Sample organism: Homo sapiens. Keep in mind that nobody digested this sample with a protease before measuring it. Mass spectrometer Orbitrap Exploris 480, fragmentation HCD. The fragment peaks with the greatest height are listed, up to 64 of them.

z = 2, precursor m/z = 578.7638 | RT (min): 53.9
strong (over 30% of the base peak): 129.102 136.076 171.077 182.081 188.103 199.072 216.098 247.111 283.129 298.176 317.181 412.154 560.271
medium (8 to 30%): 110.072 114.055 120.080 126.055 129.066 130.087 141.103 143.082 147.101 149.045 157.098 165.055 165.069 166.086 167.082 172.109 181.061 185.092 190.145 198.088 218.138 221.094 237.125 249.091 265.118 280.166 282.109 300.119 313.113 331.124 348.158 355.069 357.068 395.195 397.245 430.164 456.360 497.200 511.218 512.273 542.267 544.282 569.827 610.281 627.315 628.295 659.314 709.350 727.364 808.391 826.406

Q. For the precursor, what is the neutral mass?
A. Neutral mass = 2 × (m/z − 1.00728) = 1155.513 Da.

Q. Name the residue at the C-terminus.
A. Tyrosine [Y].

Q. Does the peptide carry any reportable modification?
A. Yes, it has oxidation on M8.

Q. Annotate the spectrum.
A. b2 = 216.098 | y1 = 182.081 | imm(Y) = 136.076 | y2 = 283.129 | a2 = 188.103 | y3-H2O = 412.154 | int. VM(ox) = 247.111 | int. PSI = 298.176 | b2-NH3 = 199.072 | b6-H2O = 610.281 | b2-H2O = 198.088 | y2-H2O = 265.118 | int. PS = 185.092 | b7 = 727.364 | b6 = 628.295 | int. PSIV = 397.245 | int. M(ox)T = 249.091 | y4-H2O = 511.218 | b3-H2O = 313.113 | int. VM(ox)T = 348.158 | int. DPS-H2O = 282.109 | int. PSI-H2O = 280.166 | b3 = 331.124 | y3 = 430.164 | y7-H2O = 808.391 | b7-H2O = 709.350 | b5-H2O = 497.200 | int. M(ox)T-CO = 221.094 | int. PS-CO = 157.098 | int. DPS = 300.119 | int. PSIVM(ox) = 544.282 | int. PS-H2O = 167.082 | y7 = 826.406

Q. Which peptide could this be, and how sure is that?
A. NTDPSIVM(ox)TY
ID confidence: confident, 99%

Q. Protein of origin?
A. Anaphase-promoting complex subunit 1 (ANAPC1, Q9H1A4), residues 250 to 259.

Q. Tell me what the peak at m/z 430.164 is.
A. m/z 430.164 is identified as y3, representing the last 3 residues (MTY), charge 1+.

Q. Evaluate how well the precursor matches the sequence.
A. Against the calculated m/z of 578.7632, the error is +1.1 ppm.